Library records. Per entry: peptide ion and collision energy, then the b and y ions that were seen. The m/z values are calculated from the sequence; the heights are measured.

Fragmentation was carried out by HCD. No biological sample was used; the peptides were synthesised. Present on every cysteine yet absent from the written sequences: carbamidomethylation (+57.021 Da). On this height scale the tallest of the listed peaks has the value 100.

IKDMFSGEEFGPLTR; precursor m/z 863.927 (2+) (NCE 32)
<pre>
175.119 , 30 y1
242.186 , 35 b2
276.167 , 9 y2
357.213 , 42 b3
486.303 , 12 y4
488.254 , 9 b4
543.325 , 31 y5
635.322 , 10 b5
690.393 , 34 y6
807.385 , 42 y14++
819.436 , 29 y7
948.479 , 14 y8
1005.500 , 63 y9
1092.532 , 100 y10
1239.600 , 69 y11
1370.641 , 38 y12
1485.668 , 96 y13
</pre>

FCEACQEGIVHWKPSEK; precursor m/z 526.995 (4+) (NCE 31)
<pre>
147.113 , 90 y1
308.106 , 72 b2
363.187 , 10 y3
437.149 , 73 b3
456.240 , 77 y7++
460.240 , 77 y4
505.775 , 40 y8++
508.186 , 70 b4
562.317 , 17 y9++
588.335 , 39 y5
590.827 , 100 y10++
655.349 , 55 y11++
668.217 , 14 b5
719.378 , 21 y12++
774.414 , 51 y6
911.473 , 34 y7
1010.542 , 11 y8
</pre>

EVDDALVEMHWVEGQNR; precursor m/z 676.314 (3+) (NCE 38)
<pre>
175.119 , 26 y1
229.118 , 21 b2
289.162 , 3 y2
474.242 , 34 y4
513.249 , 21 y8++
578.769 , 2 y9++
603.284 , 37 y5
643.291 , 11 y10++
643.293 , 11 b6
692.825 , 9 y11++
702.353 , 61 y6
749.367 , 4 y12++
784.886 , 3 y13++
871.404 , 9 b8
888.432 , 100 y7
1025.491 , 39 y8
1156.532 , 18 y9
1285.574 , 15 y10
1384.643 , 8 y11
</pre>

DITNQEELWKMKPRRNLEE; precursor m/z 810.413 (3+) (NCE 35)
<pre>
148.060 , 8 y1
229.118 , 83 b2
330.166 , 26 b3
444.209 , 7 b4
457.246 , 11 y7++
521.294 , 12 y8++
572.267 , 4 b5
586.814 , 17 y9++
650.861 , 30 y10++
660.331 , 12 y5
743.901 , 44 y11++
800.443 , 62 y12++
864.964 , 81 y13++
913.485 , 8 y7
929.486 , 100 y14++
963.504 , 6 b15++
993.515 , 54 y15++
1020.526 , 3 b16++
1041.580 , 3 y8
1050.536 , 64 y16++
1101.060 , 85 y17++
</pre>

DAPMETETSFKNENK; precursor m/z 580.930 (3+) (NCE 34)
<pre>
147.113 , 100 y1
187.071 , 30 b2
261.156 , 38 y2
284.124 , 6 b3
316.672 , 3 y5++
390.198 , 11 y3
390.206 , 11 y6++
433.722 , 5 y7++
484.246 , 21 y8++
504.241 , 30 y4
548.767 , 10 y9++
599.291 , 28 y10++
663.812 , 39 y11++
729.332 , 39 y12++
777.859 , 20 y13++
779.405 , 8 y6
967.484 , 12 y8
1096.527 , 6 y9
1197.575 , 9 y10
</pre>

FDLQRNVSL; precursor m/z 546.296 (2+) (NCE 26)
<pre>
132.102 , 25 y1
219.134 , 100 y2
263.103 , 50 b2
318.202 , 3 y3
330.677 , 1 b5++
358.706 , 1 y6++
376.187 , 8 b3
387.698 , 21 b6++
415.248 , 14 y7++
432.245 , 1 y4
437.233 , 31 b7++
480.749 , 37 b8++
504.245 , 3 b4
588.346 , 28 y5
660.346 , 10 b5
716.405 , 42 y6
774.389 , 35 b6
829.489 , 56 y7
873.458 , 95 b7
944.516 , 28 y8
960.490 , 25 b8
</pre>

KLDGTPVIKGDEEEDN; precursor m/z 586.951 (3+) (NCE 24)
<pre>
133.061 , 41 y1
242.186 , 2 b2
248.088 , 24 y2
306.671 , 6 b6++
356.205 , 2 b7++
357.213 , 3 b3
377.130 , 3 y3
412.747 , 1 b8++
414.235 , 1 b4
476.795 , 1 b9++
505.306 , 1 b10++
506.173 , 1 y4
515.282 , 17 b5
562.819 , 6 b11++
612.335 , 2 b6
622.786 , 1 y11++
627.340 , 13 b12++
635.216 , 1 y5
673.310 , 1 y12++
691.862 , 32 b13++
711.404 , 15 b7
756.383 , 43 b14++
807.264 , 1 y7
813.896 , 100 b15++
824.488 , 20 b8
935.359 , 1 y8
952.583 , 2 b9
1048.443 , 1 y9
1124.631 , 1 b11
</pre>